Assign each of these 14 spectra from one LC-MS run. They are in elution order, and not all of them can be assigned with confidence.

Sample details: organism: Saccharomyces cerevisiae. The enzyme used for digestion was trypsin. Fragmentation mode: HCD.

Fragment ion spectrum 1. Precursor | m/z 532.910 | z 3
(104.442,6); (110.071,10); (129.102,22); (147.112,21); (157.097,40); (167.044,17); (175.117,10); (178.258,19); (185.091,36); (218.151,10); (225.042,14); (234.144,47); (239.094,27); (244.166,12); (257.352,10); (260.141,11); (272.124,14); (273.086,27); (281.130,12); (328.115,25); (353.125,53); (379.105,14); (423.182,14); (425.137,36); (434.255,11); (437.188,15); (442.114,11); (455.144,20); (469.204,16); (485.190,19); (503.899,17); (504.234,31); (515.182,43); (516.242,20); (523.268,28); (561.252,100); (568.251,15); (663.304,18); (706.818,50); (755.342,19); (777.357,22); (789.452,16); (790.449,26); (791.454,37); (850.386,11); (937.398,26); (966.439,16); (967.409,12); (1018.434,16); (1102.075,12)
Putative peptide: SPSVAHN[Deamidated]ENVPDDSK (toss-up) / SPSVAHNEN[Deamidated]VPDDSK (toss-up)
Ion assignments (first sequence):
147.112	y1 +K
234.144	y2 +S
561.252	y5 +PDD
281.130	y5++
1018.434	y9
663.304	y12++ +VAH
706.818	y13++ +S
755.342	y14++ +P
503.899	y14+++
185.091	b2 +SP
272.124	b3 +S
937.398	b9
469.204	b9++
129.102	y1-H2O
157.097	a2
328.115	internal PDD
110.071	immonium H

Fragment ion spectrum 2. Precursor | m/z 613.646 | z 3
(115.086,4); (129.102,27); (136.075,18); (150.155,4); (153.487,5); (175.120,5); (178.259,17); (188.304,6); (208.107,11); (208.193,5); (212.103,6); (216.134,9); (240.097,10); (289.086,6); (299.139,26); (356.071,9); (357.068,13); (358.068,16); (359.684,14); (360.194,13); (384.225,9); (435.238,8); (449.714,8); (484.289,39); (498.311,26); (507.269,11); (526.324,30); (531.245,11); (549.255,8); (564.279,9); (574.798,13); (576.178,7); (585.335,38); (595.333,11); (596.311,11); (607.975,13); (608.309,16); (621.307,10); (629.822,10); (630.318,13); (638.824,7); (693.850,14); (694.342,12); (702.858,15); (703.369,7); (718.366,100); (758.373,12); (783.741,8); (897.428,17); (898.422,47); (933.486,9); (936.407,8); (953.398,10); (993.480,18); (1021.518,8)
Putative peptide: no confident match

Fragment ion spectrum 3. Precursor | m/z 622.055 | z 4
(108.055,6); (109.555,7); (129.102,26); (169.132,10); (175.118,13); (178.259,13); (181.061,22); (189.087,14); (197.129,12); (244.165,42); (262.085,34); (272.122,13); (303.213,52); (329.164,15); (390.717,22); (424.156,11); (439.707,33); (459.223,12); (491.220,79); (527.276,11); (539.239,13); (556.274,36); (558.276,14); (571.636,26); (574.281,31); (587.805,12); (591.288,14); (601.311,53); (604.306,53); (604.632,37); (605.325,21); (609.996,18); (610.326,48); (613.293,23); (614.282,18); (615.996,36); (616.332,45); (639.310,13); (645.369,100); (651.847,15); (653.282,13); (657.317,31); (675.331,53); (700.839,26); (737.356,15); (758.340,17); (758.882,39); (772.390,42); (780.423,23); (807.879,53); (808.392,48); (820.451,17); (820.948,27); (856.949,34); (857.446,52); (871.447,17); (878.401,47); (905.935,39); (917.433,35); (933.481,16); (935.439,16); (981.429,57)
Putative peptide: KQDTTTPVVDKHEQPQIES[Phospho]PK (very likely)
Calculated mass: 2484.1897 Da
Share of listed intensity explained: 43%
Order taken from the database: K1-T5, K11-Q14, P15-Q16, I17-S19, P20-K21
Ion assignments:
244.165	y2 +PK
653.282	y5 +IES[Phospho]
878.401	y7 +PQ
439.707	y7++
700.839	y11++
758.340	y12++ +D
807.879	y13++ +V
905.935	y15++ +PV
604.306	y15+++
574.281	b5
675.331	b6 +T
772.390	b7 +P
871.447	b8 +V
129.102	y1-H2O
780.423	y7-H3PO4
390.717	y7-H3PO4++
587.805	y10-H3PO4++
651.847	y11-H3PO4++
758.882	y13-H3PO4++
856.949	y15-H3PO4++
556.274	b5-H2O
657.317	b6-H2O
329.164	b6-H2O++
857.446	y15-H3PO4++ isotope

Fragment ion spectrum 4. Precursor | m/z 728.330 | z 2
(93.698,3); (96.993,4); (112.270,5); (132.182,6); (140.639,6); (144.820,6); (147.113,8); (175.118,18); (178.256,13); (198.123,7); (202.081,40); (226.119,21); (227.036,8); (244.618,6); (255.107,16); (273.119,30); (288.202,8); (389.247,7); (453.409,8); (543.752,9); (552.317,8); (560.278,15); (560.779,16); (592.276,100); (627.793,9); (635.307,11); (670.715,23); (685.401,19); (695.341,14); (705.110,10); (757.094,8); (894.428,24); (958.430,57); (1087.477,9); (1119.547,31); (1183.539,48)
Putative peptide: NSAPQN[Deamidated]GM[Oxidation]SYTIR (very likely)
Calculated mass: 1454.6460 Da
Share of listed intensity explained: 73%
Order taken from the database: N1-S2, N6-S9
Ion assignments:
175.118	y1 +R
288.202	y2 +I
389.247	y3 +T
552.317	y4 +Y
958.430	y8
543.752	y9++ +Q
1183.539	y10 +P
592.276	y10++
627.793	y11++ +A
202.081	b2 +NS
273.119	b3 +A
894.428	y8-CH4SO
1119.547	y10-CH4SO
560.278	y10-CH4SO++
255.107	b3-H2O
198.123	internal PQ-CO
226.119	internal PQ
560.779	y10-CH4SO++ isotope

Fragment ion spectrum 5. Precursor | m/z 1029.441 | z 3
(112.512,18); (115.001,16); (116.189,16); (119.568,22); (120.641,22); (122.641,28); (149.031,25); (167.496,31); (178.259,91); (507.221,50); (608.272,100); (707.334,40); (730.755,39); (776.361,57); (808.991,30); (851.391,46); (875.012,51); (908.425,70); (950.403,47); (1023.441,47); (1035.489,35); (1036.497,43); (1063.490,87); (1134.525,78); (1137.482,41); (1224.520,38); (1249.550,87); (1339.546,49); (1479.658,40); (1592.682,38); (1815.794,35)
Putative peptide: IFRDDEC[+71.0371]LADNNNGVDSNN[+0.9840]GGSVTC[+71.0371]ADK (very likely)
Ion assignments:
507.221	y4
608.272	y5 +T
707.334	y6 +V
851.391	y8 +GS
908.425	y9 +G
1023.441	y10 +N[+0.9840]
1137.482	y11 +N
1224.520	y12 +S
1339.546	y13 +D
776.361	b6
950.403	b7 +C[+71.0371]
1063.490	b8 +L
1134.525	b9 +A
1249.550	b10 +D
1035.489	a8
1036.497	a8 isotope

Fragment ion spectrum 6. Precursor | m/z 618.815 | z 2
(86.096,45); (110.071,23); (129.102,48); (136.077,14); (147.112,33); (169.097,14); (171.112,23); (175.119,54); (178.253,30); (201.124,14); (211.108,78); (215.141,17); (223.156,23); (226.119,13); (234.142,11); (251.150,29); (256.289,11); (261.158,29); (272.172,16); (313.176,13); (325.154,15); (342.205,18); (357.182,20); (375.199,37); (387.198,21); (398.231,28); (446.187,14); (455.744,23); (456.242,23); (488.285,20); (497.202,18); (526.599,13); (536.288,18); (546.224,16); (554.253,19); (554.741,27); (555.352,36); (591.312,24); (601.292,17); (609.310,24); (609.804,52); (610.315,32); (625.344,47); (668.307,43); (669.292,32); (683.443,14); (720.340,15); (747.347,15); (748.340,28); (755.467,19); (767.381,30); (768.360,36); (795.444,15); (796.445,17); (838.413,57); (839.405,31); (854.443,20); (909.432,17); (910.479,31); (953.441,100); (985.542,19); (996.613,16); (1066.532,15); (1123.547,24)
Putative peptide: LGIN[Deamidated]AVNESYR (very likely) / LGINAVN[Deamidated]ESYR (long shot)
Calculated mass: 1235.6146 Da
Share of listed intensity explained: 31%
Order taken from the database: E8-Y10
Ion assignments (first sequence):
175.119	y1 +R
554.253	y4 +ESY
668.307	y5 +N
767.381	y6 +V
838.413	y7 +A
953.441	y8 +N[Deamidated]
1066.532	y9 +I
1123.547	y10 +G
171.112	b2 +LG
609.804	precursor-H2O++
610.315	precursor-NH3++
357.182	internal GIN[Deamidated]A
86.096	immonium L/I
136.077	immonium Y

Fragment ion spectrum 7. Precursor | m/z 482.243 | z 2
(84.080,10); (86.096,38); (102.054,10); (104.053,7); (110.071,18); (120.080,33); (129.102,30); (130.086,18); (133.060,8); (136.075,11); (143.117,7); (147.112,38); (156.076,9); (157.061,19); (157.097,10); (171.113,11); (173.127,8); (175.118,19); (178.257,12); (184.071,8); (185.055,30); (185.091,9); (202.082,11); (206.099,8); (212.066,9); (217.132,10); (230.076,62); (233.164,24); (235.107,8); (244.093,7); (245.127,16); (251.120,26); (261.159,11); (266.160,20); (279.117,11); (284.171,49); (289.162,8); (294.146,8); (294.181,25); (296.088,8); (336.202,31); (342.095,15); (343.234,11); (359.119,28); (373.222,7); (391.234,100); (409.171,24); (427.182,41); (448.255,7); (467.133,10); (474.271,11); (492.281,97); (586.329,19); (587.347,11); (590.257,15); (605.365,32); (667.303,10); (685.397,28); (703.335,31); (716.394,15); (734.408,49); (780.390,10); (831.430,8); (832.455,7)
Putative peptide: N[Deamidated]NEITPFK (toss-up) / NN[Deamidated]EITPFK (long shot)
Ion assignments (first sequence):
147.112	y1 +K
294.181	y2 +F
391.234	y3 +P
492.281	y4 +T
605.365	y5 +I
734.408	y6 +E
230.076	b2 +N[Deamidated]N
359.119	b3 +E
129.102	y1-H2O
130.086	y1-NH3
373.222	y3-H2O
474.271	y4-H2O
716.394	y6-H2O
831.430	y7-NH3
212.066	b2-H2O
342.095	b3-NH3
202.082	a2
217.132	internal PF-CO
244.093	internal NE
245.127	internal PF
84.080	immonium K-NH3
86.096	immonium L/I
102.054	immonium E
120.080	immonium F

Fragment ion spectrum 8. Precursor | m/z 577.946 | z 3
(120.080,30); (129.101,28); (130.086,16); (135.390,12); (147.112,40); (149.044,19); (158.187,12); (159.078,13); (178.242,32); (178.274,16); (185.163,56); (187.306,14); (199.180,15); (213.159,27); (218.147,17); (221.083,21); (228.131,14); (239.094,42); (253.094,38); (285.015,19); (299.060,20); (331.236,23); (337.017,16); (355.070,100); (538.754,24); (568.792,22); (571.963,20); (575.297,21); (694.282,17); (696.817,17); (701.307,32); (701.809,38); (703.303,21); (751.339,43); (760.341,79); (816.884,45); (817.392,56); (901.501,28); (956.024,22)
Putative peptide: VLNVDDHNLVEDLAK + a calcium ion in place of two protons (+37.947 Da) (site open) (very likely)
Ion assignments:
147.112	y1 +K
218.147	y2 +A
331.236	y3 +L
575.297	y5 +ED
901.501	y8 +NLV
760.341	y13++
816.884	y14++ +L
213.159	b2 +VL
694.282	b6
701.307	b12++
129.101	y1-H2O
130.086	y1-NH3
568.792	y10-NH3++
751.339	y13-H2O++
185.163	a2
253.094	internal DH
701.809	b12++ isotope
817.392	y14++ isotope

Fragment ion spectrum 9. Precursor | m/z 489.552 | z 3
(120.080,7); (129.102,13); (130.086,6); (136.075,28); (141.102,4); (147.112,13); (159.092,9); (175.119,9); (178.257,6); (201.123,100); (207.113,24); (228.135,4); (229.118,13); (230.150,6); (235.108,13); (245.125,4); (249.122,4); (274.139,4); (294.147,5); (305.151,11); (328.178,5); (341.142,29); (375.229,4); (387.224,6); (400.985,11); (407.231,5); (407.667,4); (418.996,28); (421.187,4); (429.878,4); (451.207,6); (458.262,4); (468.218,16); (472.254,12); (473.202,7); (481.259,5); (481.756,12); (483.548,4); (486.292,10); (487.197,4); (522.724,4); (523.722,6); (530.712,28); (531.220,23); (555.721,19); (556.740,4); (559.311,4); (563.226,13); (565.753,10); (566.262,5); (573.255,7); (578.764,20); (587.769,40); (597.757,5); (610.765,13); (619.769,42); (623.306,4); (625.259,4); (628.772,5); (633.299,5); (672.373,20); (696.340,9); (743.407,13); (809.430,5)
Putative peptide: DILSVDYTDIM[Oxidation]K plus a calcium ion in place of two protons (+37.947 Da), site not determined (very likely)
Ion assignments:
147.112	y1 +K
294.147	y2 +M[Oxidation]
407.231	y3 +I
623.306	y5 +TD
563.226	y9++
619.769	y10++ +L
451.207	y11+++ +I
229.118	b2 +DI
129.102	y1-H2O
130.086	y1-NH3
230.150	y2-CH4SO
458.262	y4-CH4SO
559.311	y5-CH4SO
587.769	y10-CH4SO++
610.765	y10-H2O++
201.123	a2
468.218	precursor-CH4SO+++
483.548	precursor-H2O+++
136.075	immonium Y

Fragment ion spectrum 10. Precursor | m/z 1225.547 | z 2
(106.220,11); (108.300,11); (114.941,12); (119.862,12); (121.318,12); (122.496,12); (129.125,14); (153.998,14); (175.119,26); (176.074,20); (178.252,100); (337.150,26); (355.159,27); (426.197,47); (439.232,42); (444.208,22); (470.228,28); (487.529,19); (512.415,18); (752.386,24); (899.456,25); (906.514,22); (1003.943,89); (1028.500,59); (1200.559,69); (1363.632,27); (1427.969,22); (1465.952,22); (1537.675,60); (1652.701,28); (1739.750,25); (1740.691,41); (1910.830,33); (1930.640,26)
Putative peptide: SPTSAPGLSDC[+71.0371]YGDEFEALYTR (very likely)
Ion assignments:
175.119	y1 +R
439.232	y3 +YT
752.386	y6 +EAL
899.456	y7 +F
1028.500	y8 +E
1200.559	y10 +GD
1363.632	y11 +Y
1537.675	y12 +C[+71.0371]
1652.701	y13 +D
1739.750	y14 +S
1003.943	y17++ +PGL
444.208	b5
355.159	b4-H2O
426.197	b5-H2O
470.228	internal PGLSD

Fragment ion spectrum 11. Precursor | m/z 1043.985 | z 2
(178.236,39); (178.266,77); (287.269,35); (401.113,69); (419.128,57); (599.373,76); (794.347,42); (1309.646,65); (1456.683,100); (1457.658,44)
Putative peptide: EC[+71.0371]DIVFSGLDADYAGAIEK (toss-up)
Ion assignments:
1309.646	y13
1456.683	y14 +F
419.128	b3 +EC[+71.0371]D
401.113	b3-H2O

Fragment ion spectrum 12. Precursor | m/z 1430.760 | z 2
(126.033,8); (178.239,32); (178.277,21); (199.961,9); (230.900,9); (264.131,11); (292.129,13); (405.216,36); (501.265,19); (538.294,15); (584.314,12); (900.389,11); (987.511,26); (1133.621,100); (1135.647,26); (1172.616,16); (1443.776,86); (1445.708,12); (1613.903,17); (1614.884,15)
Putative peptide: QYLITQN[Deamidated]GSIQGLPNVPQELKDLYK (likely)
Ion assignments:
538.294	y4
1133.621	y9
1443.776	y12 +PNV
1613.903	y14 +GL
292.129	b2 +QY
405.216	b3 +L
501.265	b4-NH3
264.131	a2

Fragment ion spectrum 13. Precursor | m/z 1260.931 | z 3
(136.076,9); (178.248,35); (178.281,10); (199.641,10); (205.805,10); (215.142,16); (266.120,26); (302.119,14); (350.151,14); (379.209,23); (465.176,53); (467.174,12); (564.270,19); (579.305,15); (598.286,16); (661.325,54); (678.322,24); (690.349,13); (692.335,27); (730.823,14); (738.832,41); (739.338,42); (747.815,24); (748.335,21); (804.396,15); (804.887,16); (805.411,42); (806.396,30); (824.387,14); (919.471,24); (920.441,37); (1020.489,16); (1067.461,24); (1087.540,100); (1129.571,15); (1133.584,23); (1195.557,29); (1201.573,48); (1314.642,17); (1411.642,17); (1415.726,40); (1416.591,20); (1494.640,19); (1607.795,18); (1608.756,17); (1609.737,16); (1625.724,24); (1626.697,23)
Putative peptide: DPQSHLNQFQDTTIYWDYLTLNPESIHQITY (very likely)
Calculated mass: 3779.7744 Da
Share of listed intensity explained: 44%
Order taken from the database: D1-H5, N7-Q10, D11-T12, T13-I14, Y15-L19, T20-L21, P23-I26, H27-Y31
Ion assignments:
661.325	y5
1087.540	y9
1201.573	y10 +N
1415.726	y12 +TL
1608.756	y26++
678.322	b6
1195.557	b10
598.286	b10++
1411.642	b12 +DT
1625.724	b14 +TI
1494.640	b13-H2O
748.335	b13-NH3++
379.209	internal IHQ
465.176	internal YWD
692.335	internal PESIHQ
136.076	immonium Y

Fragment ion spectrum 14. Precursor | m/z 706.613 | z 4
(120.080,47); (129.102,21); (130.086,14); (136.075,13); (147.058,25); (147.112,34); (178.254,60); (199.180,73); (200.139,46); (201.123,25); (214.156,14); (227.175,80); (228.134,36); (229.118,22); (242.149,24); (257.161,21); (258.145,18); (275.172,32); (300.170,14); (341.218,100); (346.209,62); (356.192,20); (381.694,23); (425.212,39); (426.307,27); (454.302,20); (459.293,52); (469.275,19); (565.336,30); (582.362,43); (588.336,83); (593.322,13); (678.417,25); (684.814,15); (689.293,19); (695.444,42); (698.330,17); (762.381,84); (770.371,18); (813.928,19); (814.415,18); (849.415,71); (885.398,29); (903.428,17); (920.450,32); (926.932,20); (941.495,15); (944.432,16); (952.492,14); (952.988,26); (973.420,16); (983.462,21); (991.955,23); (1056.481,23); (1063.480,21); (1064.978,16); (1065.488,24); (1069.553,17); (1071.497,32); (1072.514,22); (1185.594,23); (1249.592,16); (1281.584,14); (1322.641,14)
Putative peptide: LLNIQIFETIYHASMEASC[+71.0371]ELAQK (very likely)
Ion assignments:
147.112	y1 +K
275.172	y2 +Q
346.209	y3 +A
459.293	y4 +L
588.336	y5 +E
762.381	y6 +C[+71.0371]
381.694	y6++
849.415	y7 +S
425.212	y7++
920.450	y8 +A
926.932	y16++
1064.978	y18++ +FE
227.175	b2 +LL
341.218	b3 +N
454.302	b4 +I
582.362	b5 +Q
695.444	b6 +I
952.492	b16++
129.102	y1-H2O
130.086	y1-NH3
257.161	y2-H2O
258.145	y2-NH3
903.428	y8-NH3
1056.481	y18-NH3++
565.336	b5-NH3
678.417	b6-NH3
813.928	b14-NH3++
199.180	a2
426.307	a4
200.139	internal LN-CO
214.156	internal IQ-CO
228.134	internal LN
242.149	internal IQ
356.192	internal NIQ
469.275	internal LNIQ
120.080	immonium F
136.075	immonium Y
952.988	b16++ isotope
1065.488	y18++ isotope